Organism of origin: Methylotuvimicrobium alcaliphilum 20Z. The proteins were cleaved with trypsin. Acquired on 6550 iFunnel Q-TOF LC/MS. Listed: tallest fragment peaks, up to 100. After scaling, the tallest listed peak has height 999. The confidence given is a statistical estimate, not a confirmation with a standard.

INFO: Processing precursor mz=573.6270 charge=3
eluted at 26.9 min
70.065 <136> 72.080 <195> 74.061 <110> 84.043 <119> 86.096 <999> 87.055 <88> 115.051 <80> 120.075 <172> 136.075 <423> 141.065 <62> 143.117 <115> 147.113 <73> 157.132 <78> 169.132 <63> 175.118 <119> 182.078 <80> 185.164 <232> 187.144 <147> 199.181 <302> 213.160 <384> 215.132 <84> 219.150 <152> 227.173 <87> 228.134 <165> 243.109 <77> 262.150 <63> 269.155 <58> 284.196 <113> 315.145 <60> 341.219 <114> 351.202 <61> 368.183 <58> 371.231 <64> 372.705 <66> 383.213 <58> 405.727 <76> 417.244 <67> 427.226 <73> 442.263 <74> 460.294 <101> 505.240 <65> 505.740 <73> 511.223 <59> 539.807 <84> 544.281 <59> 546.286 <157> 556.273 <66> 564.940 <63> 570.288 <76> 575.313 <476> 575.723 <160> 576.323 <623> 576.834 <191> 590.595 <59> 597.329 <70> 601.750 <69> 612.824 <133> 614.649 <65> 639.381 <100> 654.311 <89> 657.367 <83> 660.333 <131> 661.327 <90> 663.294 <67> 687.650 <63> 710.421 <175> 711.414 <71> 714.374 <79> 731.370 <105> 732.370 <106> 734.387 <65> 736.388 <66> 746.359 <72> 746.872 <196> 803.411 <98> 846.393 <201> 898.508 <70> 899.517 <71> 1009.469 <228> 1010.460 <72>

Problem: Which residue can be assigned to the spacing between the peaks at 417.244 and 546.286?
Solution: The step is 129.042; glutamate (E) has residue mass 129.043 and matches it.

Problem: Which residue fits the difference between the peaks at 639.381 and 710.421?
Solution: The gap is 71.040, which matches alanine (A), residue mass 71.037.

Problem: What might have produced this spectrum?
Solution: {"IVAIGGQAYDANELER": "confident"}

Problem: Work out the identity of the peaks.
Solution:
V immonium: 72.080
E-H2O immonium: 84.043
L/I immonium: 86.096
N immonium: 87.055
Y immonium: 136.075
y1: 175.118
a2: 185.164
b2: 213.160
internal IGG: 228.134
internal GGQ: 243.109
b3: 284.196
internal VAIG: 341.219
y3: 417.244
y8 2+: 505.240
y8 2+ iso1: 505.740
y4: 546.286
b7: 639.381
y5: 660.333
b8: 710.421
y6: 731.370
y15 2+: 803.411
y7: 846.393
y8: 1009.469

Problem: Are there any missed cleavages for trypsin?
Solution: None.

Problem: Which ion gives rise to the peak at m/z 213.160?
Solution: You are looking at b2 at m/z 213.160, which corresponds to the first 2 residues (IV), charge 1+.